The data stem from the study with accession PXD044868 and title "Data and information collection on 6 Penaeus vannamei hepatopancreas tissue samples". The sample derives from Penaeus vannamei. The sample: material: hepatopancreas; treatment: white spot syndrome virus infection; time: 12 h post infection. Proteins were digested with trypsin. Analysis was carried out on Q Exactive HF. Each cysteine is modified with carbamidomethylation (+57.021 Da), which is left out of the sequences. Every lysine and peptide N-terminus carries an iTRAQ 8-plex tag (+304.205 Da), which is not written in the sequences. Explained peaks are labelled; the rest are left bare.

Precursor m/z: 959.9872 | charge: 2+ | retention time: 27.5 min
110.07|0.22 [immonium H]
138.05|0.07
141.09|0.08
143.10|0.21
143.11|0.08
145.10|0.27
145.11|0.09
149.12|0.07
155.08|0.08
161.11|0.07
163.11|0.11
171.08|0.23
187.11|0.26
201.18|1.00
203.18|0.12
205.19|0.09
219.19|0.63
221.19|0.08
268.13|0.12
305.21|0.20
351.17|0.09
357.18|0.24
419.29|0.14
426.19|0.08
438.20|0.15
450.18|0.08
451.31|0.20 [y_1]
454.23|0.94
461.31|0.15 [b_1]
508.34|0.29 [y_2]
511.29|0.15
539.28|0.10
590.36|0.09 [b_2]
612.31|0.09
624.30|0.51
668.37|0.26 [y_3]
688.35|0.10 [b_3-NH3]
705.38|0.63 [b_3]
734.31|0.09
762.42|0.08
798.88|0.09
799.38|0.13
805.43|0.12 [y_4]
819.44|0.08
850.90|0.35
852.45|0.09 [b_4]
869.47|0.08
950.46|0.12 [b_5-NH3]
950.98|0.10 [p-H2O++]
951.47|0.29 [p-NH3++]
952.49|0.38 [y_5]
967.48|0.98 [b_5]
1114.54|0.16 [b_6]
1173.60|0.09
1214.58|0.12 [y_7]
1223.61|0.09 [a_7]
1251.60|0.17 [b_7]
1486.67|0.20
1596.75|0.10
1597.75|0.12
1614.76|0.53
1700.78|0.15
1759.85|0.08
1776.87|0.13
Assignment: REDFDFHCGK
ID confidence: 0.99
Also possible: none found
Modified residues: only the fixed ones
Formula: C70[13C]14H127N23[15N]2O24S
Calculated mass: 1917.9617 Da
Explained intensity: 34%
Backbone bonds with an ion: 9 of 9
Taxon: Penaeus vannamei
Residues the ladder does not order: none